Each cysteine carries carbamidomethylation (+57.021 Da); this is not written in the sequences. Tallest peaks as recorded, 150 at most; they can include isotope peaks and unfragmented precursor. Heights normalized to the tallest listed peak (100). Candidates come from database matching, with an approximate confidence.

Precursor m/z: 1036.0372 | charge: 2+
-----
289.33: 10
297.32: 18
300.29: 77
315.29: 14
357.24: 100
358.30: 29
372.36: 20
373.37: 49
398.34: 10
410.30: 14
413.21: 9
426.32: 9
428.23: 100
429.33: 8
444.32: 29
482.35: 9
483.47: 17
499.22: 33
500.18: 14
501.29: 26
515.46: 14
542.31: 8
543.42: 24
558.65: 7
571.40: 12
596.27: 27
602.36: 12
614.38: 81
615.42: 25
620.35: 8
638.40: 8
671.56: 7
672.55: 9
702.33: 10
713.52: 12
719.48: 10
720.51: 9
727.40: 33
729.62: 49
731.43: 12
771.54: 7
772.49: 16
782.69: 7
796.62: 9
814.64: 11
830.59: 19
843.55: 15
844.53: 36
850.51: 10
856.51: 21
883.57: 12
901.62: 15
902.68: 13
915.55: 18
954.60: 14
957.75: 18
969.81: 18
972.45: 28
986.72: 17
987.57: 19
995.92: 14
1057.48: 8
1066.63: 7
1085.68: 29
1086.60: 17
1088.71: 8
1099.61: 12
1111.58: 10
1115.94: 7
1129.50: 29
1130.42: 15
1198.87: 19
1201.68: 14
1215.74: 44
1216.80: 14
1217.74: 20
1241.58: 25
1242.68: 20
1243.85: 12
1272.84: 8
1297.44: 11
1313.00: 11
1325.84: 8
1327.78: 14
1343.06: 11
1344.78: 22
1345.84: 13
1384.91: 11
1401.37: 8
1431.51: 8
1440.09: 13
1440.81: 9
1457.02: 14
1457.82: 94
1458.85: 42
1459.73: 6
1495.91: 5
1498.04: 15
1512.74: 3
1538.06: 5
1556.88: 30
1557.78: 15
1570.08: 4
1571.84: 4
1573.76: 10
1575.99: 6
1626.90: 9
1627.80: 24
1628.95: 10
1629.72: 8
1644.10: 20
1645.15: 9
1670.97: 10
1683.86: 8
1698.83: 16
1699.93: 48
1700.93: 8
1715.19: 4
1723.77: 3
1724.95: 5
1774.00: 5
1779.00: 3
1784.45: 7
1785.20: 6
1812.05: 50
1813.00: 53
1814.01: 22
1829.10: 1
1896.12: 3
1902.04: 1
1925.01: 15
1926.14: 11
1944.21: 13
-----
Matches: {"(+42.01)-AEGGAADLETQRTDVAALLK": "firm"}
Elemental formula: C87H147N25O33; Calculated mass: 2070.0593 Da; Error: +0.3 ppm; Intensity explained: 56%; Bonds covered: 16 of 19; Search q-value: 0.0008; Precursor neutral mass: 2070.060 Da; Order not fixed by the main ion series: A1-E2, T10-Q11, D14-V15
Peak assignments:
  373.37 y3+
  444.32 y4+
  515.46 y5+
  729.62 y7+
  830.59 y8+
  986.72 y9+
  1215.74 y11+
  1344.78 y12+
  1457.82 y13+
  1644.10 y15+
  1715.19 y16+
  1829.10 y18+
  300.29 b3+
  357.24 b4+
  428.23 b5+
  499.22 b6+
  727.40 b8+
  856.51 b9+
  1085.68 b11+
  1241.58 b12+
  1556.88 b15+
  1627.80 b16+
  1698.83 b17+
  1812.05 b18+
  1925.01 b19+
  426.32 y4-H2O+
  1327.78 y12-NH3+
  410.30 b5-H2O+
  596.27 b7-H2O+
  1325.84 b13-NH3+
  614.38 b7+ or y6+
  1440.81 b14-NH3+ or y13-NH3+
  358.30 b4+ isotope
  429.33 b5+ isotope
  500.18 b6+ isotope
  1086.60 b11+ isotope
  1216.80 y11+ isotope
  1242.68 b12+ isotope
  1345.84 y12+ isotope
  1458.85 y13+ isotope
  1557.78 b15+ isotope
  1628.95 b16+ isotope
  1645.15 y15+ isotope
  1813.00 b18+ isotope
  1926.14 b19+ isotope

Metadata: Taxon: Gallus gallus. Proteolysis was carried out with trypsin. Instrument: LTQ Orbitrap Velos. The fragment scans are low resolution (about ±0.5 m/z).